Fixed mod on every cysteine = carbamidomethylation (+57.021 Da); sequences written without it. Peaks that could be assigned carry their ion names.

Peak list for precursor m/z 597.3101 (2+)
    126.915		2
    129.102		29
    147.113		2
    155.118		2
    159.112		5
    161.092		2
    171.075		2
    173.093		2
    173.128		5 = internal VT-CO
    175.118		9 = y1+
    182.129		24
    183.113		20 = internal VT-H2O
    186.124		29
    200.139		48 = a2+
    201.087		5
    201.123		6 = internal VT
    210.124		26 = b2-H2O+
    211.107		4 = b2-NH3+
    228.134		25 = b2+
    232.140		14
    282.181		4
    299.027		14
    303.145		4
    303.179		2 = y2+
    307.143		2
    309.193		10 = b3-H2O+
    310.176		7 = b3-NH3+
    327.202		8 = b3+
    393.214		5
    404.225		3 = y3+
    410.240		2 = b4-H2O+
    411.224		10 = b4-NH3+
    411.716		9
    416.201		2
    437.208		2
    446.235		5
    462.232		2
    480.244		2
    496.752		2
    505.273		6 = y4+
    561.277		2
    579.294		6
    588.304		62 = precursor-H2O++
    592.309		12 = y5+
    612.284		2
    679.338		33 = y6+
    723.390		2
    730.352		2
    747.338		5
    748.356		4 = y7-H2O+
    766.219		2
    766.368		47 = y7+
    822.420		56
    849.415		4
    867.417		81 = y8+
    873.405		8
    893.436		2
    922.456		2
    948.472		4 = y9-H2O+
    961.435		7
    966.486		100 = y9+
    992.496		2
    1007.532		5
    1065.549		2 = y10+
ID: QVVTSSSTTQR (0.99)
Theoretical neutral mass: 1192.6048 Da | Error: +0.7 ppm | Share of listed intensity explained: 66% | Bonds covered: 10 of 10 | Neutral mass: 1192.606 Da | Residues the ladder does not order: none

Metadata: Digestion was done with trypsin. Precursor fragmentation: HCD.